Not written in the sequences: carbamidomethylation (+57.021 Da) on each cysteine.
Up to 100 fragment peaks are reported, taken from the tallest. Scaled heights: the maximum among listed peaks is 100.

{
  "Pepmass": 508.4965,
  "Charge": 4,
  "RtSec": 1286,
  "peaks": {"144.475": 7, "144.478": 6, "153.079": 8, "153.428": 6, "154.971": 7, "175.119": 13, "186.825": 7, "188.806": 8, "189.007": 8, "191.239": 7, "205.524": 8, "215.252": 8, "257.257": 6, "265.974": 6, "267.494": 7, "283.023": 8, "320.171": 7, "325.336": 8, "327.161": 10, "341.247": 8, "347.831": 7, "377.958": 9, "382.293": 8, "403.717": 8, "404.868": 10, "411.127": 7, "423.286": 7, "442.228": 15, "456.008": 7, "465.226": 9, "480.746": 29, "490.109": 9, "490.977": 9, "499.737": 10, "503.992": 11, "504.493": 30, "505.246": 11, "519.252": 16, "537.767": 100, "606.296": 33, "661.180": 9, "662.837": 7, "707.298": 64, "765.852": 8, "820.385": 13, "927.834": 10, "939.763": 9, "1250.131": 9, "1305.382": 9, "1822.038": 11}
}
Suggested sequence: YREEELHNLRGDGTGER (confidence 90%)
Calculated monoisotopic mass: 2029.9566 Da | Error: +0.2 ppm | Intensity explained: 48% | Backbone bonds with an ion: 7 of 16 | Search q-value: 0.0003 | Order not fixed by the main ion series: Y1-R2, L9-D12, G13-E16
Fragment matches: y10++ (537.767), b5+ (707.298), y11++ (606.296), y9++ (480.746), y5+ (519.252), y12+++ (442.228), y1+ (175.119), b6+ (820.385), parent-H2O++++ (503.992), y12++ (662.837), b2+ (320.171)

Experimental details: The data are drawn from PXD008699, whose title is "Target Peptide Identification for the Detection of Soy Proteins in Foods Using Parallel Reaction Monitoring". The sample originates from Glycine max. Proteolysis was carried out with trypsin. How were the spectra acquired? On Q Exactive, using HCD.